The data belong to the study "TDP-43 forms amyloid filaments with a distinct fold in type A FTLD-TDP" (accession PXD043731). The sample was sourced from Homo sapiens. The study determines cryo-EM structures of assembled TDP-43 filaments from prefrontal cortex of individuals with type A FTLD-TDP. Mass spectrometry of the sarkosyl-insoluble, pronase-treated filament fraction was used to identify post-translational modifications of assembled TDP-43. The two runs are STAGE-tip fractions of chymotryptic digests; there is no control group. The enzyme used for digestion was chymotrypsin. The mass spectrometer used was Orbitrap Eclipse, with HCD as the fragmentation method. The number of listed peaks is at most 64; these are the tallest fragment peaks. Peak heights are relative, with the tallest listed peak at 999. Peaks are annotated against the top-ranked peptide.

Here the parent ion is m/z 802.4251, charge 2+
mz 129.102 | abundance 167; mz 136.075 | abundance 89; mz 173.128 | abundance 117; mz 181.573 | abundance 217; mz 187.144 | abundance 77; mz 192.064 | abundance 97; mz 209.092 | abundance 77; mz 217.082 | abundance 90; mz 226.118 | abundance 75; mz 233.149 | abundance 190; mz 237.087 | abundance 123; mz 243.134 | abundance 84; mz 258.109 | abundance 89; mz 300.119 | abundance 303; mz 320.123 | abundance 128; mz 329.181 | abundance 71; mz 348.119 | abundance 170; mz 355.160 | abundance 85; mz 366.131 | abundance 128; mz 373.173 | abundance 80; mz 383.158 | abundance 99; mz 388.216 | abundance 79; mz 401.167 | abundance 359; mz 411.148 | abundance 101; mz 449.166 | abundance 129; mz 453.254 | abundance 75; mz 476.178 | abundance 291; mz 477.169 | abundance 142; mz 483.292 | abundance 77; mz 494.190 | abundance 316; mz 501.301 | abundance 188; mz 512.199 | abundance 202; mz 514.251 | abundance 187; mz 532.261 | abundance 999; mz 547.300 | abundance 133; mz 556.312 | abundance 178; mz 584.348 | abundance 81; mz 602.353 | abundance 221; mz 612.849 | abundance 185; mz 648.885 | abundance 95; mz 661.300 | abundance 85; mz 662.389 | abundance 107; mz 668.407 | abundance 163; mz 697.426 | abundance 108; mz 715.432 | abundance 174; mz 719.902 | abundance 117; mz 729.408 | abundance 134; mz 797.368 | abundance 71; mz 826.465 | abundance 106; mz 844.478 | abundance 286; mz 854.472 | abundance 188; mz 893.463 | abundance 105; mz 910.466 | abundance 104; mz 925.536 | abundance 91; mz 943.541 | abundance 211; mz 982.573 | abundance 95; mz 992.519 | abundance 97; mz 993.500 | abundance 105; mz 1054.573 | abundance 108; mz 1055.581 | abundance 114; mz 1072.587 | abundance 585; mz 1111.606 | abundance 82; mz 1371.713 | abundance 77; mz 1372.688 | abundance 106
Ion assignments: 233.149 y2; 532.261 y5; 661.300 y6; 388.216 b4; 501.301 b5; 602.353 b6; 715.432 b7; 844.478 b8; 943.541 b9; 1072.587 b10; 1371.713 b13; 514.251 y5-H2O; 483.292 b5-H2O; 584.348 b6-H2O; 697.426 b7-H2O; 826.465 b8-H2O; 925.536 b9-H2O; 1054.573 b10-H2O; 300.119 PSD internal; 401.167 PSDT internal; 1055.581 b10-H2O isotope
Possible sequences:
- TGKTITLEVEPSDTI	99%
Chemical formula: C69H118N16O27; Monoisotopic mass: 1602.8352 Da; Precursor error: +0.3 ppm; Intensity explained: 46%; Backbone bonds with an ion: 8 of 14; Cleavage: one end was not made by the enzyme; Order taken from the database: T1-T4, P11-D13, T14-I15